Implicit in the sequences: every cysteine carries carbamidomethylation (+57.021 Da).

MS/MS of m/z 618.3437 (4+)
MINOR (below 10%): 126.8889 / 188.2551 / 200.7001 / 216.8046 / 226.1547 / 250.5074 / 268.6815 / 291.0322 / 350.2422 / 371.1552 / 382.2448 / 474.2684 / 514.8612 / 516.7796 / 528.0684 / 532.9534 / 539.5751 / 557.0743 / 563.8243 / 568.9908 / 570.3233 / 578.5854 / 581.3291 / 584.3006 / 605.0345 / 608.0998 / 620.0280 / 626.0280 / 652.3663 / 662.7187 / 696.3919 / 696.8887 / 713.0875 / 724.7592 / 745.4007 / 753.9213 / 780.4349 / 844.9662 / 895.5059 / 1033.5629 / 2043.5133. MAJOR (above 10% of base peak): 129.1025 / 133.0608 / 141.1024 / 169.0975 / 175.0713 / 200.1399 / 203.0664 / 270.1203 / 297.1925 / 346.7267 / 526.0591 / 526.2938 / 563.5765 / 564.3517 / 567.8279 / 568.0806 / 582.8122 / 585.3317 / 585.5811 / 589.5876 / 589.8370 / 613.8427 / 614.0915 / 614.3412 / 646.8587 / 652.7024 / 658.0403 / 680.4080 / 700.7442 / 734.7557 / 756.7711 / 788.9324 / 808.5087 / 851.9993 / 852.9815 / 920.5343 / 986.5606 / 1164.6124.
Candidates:
1. DSPAKPAVKANVKPTKSREPVHN (0.99)
PTMs: none; Calculated monoisotopic mass: 2469.3452 Da; Bonds covered: 12 of 22; From protein: Centrosome-associated zinc finger protein CP190 (LOC113503303, A0A7E5WJU0); Location: 685-707; Precursor neutral mass: 2469.346 Da; Residues whose order the peaks leave open: P3-A4, P6-V8, A10-N11, P14-R18, E19-V21
Assigned peaks: 133.06 -> y1, 175.07 -> a2, 203.07 -> b2, 270.12 -> y2, 297.19 -> int(PAK), 371.16 -> b4, 474.27 -> b10-H2O^2+, 526.29 -> y14^3+, 564.35 -> int(PAKPAV), 567.83 -> y21^4+, 568.08 -> y21^4+ 13C, 568.99 -> y15^3+, 582.81 -> y10^2+, 589.59 -> y22^4+, 589.84 -> b12^2+, 613.84 -> precursor-H2O^4+, 614.09 -> precursor-NH3^4+, 614.34 -> precursor-NH3^4+ 13C, 626.03 -> b18^3+, 646.86 -> y11^2+, 658.04 -> y18^3+, 696.39 -> y12^2+, 696.89 -> y12^2+ 13C, 700.74 -> y19^3+, 756.77 -> y21^3+, 788.93 -> y14^2+, 852.98 -> y15^2+, 986.56 -> y18^2+, 1164.61 -> y10

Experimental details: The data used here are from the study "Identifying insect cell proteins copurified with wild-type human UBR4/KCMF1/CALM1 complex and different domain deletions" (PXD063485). Sample source (organism): Trichoplusia ni. The sample: strain: High Five cells; material: purified recombinant human UBR4/KCMF1/CALM1 complex with copurified insect proteins; extract: HisTrap affinity and size-exclusion purification. Protease: Asp-N. Fragmentation: HCD; instrument: Orbitrap Exploris 480.